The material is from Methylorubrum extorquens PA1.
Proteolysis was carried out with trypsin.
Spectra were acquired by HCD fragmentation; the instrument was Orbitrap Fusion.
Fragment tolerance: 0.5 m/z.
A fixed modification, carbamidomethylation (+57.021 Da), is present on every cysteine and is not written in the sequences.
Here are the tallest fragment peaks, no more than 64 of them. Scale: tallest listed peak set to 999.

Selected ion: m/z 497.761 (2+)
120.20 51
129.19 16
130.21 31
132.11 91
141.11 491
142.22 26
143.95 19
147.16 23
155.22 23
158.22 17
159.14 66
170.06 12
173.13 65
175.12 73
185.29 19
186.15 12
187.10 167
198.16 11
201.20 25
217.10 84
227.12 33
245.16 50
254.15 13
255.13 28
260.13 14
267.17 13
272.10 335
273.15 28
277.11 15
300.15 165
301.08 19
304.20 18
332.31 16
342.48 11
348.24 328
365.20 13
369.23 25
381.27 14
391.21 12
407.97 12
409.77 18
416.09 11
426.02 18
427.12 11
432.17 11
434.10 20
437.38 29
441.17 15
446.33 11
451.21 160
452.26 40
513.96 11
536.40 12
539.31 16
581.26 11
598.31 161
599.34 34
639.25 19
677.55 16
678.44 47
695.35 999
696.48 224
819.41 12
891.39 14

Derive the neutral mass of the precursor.
993.507 Da, from (m/z − 1.00728) × 2.

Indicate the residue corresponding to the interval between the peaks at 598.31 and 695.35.
The difference is 97.04, which corresponds to proline (P), residue mass 97.05.

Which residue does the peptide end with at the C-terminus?
R, arginine.

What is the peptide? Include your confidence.
LWPFFER (0.99)

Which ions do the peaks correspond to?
{"120.20": "imm(F)", "159.14": "imm(W)", "175.12": "y1", "272.10": "a2", "300.15": "b2", "348.24": "y5²⁺", "369.23": "a3", "434.10": "y3-NH3", "451.21": "y3", "452.26": "y3 13C", "598.31": "y4", "599.34": "y4 13C", "678.44": "y5-NH3", "695.35": "y5", "696.48": "y5 13C"}

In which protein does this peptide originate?
2,3-bisphosphoglycerate-dependent phosphoglycerate mutase (gpmA, A0A1S1P7B1), residues 138 to 144.